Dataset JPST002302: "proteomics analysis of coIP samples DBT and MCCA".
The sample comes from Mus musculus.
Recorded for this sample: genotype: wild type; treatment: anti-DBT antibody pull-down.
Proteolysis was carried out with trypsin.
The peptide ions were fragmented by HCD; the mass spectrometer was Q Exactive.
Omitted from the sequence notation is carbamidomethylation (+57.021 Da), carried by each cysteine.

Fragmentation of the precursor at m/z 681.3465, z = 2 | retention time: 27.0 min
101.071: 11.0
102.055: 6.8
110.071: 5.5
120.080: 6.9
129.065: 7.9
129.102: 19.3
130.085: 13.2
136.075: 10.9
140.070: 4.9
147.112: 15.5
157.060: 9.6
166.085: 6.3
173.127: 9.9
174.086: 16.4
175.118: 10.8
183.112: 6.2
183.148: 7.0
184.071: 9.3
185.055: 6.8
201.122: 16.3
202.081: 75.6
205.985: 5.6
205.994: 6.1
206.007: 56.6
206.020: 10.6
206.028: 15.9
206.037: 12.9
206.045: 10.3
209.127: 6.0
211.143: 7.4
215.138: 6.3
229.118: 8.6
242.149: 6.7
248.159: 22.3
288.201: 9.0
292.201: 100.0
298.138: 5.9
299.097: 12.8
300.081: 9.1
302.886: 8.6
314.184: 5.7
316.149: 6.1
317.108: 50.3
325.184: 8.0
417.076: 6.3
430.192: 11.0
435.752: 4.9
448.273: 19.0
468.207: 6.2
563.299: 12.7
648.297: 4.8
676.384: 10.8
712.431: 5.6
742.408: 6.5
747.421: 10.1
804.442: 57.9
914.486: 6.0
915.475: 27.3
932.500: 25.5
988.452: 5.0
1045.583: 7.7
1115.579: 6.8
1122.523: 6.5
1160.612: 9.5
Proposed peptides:
1. NSDIQGALDSITK (prob. 0.99)
Modifications: none; Elemental formula: C56H96N16O23; Monoisotopic mass: 1360.6834 Da; Matched intensity: 58%; Cleavages seen: 10 of 12; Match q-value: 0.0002; Source protein: Laminin subunit beta-1 (Lamb1, P02469); Taxon: Mus musculus; Order taken from the database: N1-S2, S10-I11
Ions assigned: b2+ at 202.081; y8+ at 804.442; b3+ at 317.108; y9-NH3+ at 915.475; y9+ at 932.500; y2+ at 248.159; y1-H2O+ at 129.102; y4+ at 448.273; a2+ at 174.086; internal SI at 201.122; y1+ at 147.112; y1-NH3+ at 130.085; b3-H2O+ at 299.097; y5+ at 563.299; immonium Q at 101.071; b4+ at 430.192; y6+ at 676.384; y7+ at 747.421; internal SI-CO at 173.127; y11+ at 1160.612; b2-H2O+ at 184.071; b3-NH3+ at 300.081; internal DI at 229.118; internal GA at 129.065; y10+ at 1045.583; b2-NH3+ at 185.055; internal IQ at 242.149; internal IT at 215.138; internal SI-H2O at 183.112; internal SDI at 316.149; y9-H2O+ at 914.486; internal SDI-H2O at 298.138